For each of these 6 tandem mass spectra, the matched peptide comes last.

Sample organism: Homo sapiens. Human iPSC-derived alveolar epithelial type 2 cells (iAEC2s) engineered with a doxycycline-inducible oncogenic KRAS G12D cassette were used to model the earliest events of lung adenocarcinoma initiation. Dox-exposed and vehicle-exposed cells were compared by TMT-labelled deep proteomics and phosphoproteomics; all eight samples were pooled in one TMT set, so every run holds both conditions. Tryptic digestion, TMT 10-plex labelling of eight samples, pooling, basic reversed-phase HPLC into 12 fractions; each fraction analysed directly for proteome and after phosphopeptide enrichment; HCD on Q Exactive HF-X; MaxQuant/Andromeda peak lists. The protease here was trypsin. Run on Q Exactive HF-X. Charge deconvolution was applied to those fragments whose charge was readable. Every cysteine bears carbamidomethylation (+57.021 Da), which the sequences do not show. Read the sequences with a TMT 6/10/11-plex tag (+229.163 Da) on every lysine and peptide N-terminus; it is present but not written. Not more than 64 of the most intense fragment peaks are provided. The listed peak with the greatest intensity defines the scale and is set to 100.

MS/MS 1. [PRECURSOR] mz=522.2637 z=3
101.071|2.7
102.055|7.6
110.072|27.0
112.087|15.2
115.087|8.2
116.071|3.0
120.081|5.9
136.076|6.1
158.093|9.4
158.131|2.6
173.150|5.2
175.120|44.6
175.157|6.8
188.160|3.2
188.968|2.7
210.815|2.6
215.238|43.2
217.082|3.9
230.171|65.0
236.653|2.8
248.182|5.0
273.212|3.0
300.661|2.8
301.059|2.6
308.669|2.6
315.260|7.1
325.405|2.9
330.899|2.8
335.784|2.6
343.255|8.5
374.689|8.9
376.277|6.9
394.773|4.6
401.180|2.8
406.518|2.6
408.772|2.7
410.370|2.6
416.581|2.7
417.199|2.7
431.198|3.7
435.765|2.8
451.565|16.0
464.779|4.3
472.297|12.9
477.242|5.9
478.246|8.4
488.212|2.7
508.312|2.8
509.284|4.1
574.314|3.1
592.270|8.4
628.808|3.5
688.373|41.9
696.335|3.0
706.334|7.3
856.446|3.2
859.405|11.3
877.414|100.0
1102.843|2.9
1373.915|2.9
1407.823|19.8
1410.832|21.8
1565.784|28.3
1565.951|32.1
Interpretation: IETDERDSTNR, probability 0.99
PTMs: only the fixed ones
Chemical formula: C59[13C]4H106N19[15N]O26
Backbone bonds with an ion: 7 of 10
Matched peaks: 175.120: y1, 477.242: y4, 592.270: y5, 374.689: y6 2+, 877.414: y7, 343.255: b1, 472.297: b2, 688.373: b4, 158.093: y1-NH3, 859.405: y7-H2O, 488.212: y8-NH3 2+, 315.260: a1, 401.180: int(DER), 102.055: imm(E), 112.087: imm(R-NH3), 230.171: cleaved tag

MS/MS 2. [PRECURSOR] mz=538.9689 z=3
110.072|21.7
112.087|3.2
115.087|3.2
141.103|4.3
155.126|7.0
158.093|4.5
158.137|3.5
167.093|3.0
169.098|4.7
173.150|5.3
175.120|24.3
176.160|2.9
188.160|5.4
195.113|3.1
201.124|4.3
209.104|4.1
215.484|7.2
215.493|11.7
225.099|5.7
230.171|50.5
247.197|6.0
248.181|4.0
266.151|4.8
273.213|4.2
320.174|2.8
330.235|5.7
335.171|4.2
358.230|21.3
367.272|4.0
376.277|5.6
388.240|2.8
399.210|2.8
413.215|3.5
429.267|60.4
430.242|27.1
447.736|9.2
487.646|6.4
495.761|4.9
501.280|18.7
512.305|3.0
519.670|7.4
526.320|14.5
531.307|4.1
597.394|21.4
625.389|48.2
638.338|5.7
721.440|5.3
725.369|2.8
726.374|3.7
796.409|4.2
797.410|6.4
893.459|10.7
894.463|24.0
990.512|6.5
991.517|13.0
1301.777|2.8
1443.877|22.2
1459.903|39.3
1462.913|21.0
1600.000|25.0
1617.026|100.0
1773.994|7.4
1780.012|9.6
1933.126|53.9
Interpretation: QAPVPPASHAPASR, probability 0.99
PTMs: only the fixed ones
Chemical formula: C68[13C]4H116N21[15N]O20
Backbone bonds with an ion: 11 of 13
Matched peaks: 175.120: y1, 430.242: y4, 501.280: y5, 638.338: y6, 725.369: y7, 796.409: y8, 893.459: y9, 990.512: y10, 495.761: y10 2+, 358.230: b1, 429.267: b2, 526.320: b3, 625.389: b4, 158.093: y1-NH3, 413.215: y4-NH3, 330.235: a1, 597.394: a4, 266.151: int(PPA), 110.072: imm(H), 112.087: imm(R-NH3), 230.171: cleaved tag

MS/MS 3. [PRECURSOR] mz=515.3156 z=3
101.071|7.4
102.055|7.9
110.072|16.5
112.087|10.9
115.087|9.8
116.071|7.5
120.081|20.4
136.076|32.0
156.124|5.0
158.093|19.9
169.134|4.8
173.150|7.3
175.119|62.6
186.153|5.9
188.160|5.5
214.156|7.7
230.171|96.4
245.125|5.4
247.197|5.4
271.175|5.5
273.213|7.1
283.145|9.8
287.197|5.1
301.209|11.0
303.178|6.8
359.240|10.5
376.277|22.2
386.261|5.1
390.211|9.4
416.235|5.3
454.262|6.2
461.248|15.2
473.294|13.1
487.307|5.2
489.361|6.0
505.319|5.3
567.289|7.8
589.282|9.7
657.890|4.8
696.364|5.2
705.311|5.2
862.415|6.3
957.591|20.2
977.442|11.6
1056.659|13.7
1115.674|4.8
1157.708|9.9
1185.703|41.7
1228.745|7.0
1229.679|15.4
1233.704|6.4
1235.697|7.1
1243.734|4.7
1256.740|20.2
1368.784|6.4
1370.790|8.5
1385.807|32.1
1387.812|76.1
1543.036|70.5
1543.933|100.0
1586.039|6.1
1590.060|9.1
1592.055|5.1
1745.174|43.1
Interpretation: AQGKNVEAIR, probability 0.99
PTMs: only the fixed ones
Chemical formula: C61[13C]8H120N18[15N]2O19
Backbone bonds with an ion: 7 of 9
Matched peaks: 175.119: y1, 359.240: y3, 1115.674: y8, 1243.734: y9, 301.209: b1, 957.591: b5, 1056.659: b6, 1185.703: b7, 1256.740: b8, 158.093: y1-NH3, 271.175: y2-NH3, 273.213: a1, 1157.708: a7, 1228.745: a8, 1543.933: precursor, 101.071: imm(Q), 102.055: imm(E), 112.087: imm(R-NH3), 230.171: cleaved tag

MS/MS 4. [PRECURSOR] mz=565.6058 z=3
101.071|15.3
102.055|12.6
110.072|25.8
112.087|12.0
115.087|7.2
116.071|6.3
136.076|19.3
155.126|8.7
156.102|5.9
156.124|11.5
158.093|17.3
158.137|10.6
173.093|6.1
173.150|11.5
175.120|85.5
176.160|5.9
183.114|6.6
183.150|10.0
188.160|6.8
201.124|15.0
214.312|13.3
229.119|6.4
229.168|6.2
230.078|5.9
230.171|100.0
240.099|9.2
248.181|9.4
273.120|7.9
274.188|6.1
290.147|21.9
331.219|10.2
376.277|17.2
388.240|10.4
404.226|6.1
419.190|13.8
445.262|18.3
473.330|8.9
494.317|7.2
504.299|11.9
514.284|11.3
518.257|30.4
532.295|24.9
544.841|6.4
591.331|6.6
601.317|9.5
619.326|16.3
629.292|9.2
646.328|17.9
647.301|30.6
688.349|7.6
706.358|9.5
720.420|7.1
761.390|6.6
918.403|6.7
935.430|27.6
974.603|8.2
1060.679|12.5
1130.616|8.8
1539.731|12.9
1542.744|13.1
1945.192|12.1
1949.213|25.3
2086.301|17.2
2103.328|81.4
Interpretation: TNSSSNDLEVEDR, probability 0.99
PTMs: only the fixed ones
Chemical formula: C64[13C]4H112N19[15N]O30
Backbone bonds with an ion: 11 of 12
Matched peaks: 175.120: y1, 290.147: y2, 419.190: y3, 518.257: y4, 647.301: y5, 331.219: b1, 445.262: b2, 532.295: b3, 619.326: b4, 706.358: b5, 935.430: b7, 158.093: y1-NH3, 273.120: y2-NH3, 629.292: y5-H2O, 514.284: b3-H2O, 601.317: b4-H2O, 688.349: b5-H2O, 918.403: b7-NH3, 504.299: a3, 591.331: a4, 102.055: imm(E), 112.087: imm(R-NH3), 230.171: cleaved tag

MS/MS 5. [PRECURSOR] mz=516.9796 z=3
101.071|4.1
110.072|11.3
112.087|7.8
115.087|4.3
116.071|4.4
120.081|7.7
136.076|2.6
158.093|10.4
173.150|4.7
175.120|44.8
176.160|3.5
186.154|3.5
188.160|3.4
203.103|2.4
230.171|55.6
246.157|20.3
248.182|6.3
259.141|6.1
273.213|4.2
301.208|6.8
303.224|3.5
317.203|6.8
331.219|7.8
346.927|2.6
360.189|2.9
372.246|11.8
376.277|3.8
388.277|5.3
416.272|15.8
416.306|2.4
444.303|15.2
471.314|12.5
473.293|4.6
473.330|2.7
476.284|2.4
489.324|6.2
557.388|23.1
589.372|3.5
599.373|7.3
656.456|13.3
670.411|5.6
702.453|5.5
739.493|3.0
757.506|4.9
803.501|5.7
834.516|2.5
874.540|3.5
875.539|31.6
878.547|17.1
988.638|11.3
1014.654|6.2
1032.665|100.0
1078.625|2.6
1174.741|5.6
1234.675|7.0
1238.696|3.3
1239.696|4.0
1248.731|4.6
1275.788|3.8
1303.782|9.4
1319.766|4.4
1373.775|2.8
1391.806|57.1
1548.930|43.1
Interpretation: AAVQAFKEAR, probability 0.99
PTMs: only the fixed ones
Chemical formula: C64[13C]8H119N17[15N]2O18
Backbone bonds with an ion: 8 of 9
Matched peaks: 175.120: y1, 246.157: y2, 1078.625: y7, 1248.731: y9, 301.208: b1, 372.246: b2, 471.314: b3, 599.373: b4, 670.411: b5, 1174.741: b7, 1303.782: b8, 158.093: y1-NH3, 273.213: a1, 1275.788: a8, 1548.930: precursor, 101.071: imm(Q), 112.087: imm(R-NH3), 120.081: imm(F), 230.171: cleaved tag

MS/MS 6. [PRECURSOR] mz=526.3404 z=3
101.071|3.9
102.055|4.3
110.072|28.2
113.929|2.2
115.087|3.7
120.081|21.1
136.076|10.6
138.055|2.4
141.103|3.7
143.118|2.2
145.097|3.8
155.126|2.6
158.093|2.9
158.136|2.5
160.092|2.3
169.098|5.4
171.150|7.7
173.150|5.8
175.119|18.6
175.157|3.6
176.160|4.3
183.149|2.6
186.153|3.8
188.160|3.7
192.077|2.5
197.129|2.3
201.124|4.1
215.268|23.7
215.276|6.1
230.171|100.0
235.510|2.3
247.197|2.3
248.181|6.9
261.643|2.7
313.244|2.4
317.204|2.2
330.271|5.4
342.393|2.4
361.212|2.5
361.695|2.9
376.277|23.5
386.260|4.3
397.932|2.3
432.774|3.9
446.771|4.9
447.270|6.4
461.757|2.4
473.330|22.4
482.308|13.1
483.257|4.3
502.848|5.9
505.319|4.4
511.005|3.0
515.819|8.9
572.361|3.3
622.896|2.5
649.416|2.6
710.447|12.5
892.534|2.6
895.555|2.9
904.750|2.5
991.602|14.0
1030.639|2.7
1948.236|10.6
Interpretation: MKSSVLPK, probability 0.90
PTMs: only the fixed ones
Chemical formula: C63[13C]12H132N13[15N]3O17S
Backbone bonds with an ion: 5 of 7
Matched peaks: 376.277: y1, 473.330: y2, 361.212: b1, 892.534: b4, 446.771: b4 2+, 991.602: b5, 230.171: cleaved tag